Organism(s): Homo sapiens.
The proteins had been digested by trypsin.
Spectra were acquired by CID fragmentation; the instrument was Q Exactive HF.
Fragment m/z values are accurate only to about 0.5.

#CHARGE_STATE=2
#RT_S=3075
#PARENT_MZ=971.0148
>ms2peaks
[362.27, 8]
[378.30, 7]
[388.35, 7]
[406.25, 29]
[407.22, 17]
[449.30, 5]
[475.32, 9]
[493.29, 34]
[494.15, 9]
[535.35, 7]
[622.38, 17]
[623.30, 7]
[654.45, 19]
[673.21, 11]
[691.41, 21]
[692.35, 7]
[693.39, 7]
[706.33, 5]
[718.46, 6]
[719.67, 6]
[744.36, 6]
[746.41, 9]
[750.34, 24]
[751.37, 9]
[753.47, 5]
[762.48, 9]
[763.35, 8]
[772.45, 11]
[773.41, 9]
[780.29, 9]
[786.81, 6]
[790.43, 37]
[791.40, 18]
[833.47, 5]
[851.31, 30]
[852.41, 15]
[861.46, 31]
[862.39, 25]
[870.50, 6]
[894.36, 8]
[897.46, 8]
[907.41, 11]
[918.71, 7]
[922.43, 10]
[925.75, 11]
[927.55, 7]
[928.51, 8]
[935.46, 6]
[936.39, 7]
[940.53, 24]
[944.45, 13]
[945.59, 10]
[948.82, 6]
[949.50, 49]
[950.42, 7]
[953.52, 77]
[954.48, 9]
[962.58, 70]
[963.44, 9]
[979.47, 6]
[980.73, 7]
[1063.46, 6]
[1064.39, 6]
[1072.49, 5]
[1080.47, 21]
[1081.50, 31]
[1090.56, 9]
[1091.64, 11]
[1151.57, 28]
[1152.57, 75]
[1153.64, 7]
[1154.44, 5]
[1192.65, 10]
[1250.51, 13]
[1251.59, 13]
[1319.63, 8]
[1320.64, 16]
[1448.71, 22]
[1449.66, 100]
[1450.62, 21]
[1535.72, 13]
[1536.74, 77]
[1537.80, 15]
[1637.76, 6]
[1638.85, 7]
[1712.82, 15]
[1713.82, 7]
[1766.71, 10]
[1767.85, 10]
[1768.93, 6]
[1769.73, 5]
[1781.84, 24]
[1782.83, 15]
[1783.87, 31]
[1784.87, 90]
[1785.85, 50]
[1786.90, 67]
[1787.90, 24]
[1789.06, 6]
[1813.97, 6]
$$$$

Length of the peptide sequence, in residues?
A total of 17 residues.

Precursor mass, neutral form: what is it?
From (m/z − 1.00728) × 2 we get 1940.015 Da.

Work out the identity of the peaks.
  378.30 a(1)
  406.25 b(1)
  475.32 b(2)-H2O
  493.29 b(2)
  494.15 b(2) 13C
  535.35 y(5)
  622.38 y(6)
  623.30 y(6) 13C
  691.41 b(4)
  692.35 b(4) 13C
  693.39 y(7)
  750.34 y(8)
  751.37 y(8) 13C
  762.48 a(5)
  772.45 b(5)-H2O
  790.43 b(5)
  791.40 b(5) 13C
  851.31 y(9)
  852.41 y(9) 13C
  861.46 b(6)
  944.45 b(7)-H2O
  979.47 y(10)
  1063.46 y(11)-NH3
  1072.49 b(8)-H2O
  1080.47 y(11)
  1090.56 b(8)
  1151.57 y(12)
  1250.51 y(13)
  1319.63 b(11)
  1448.71 y(15)
  1535.72 y(16)
  1637.76 a(15)

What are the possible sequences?
[TMTpro]-TSPTVATQTGASATSTR
Assignment confidence: very high
Other candidates: none

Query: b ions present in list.
b1, b2, b4, b5, b6, b8 and b11.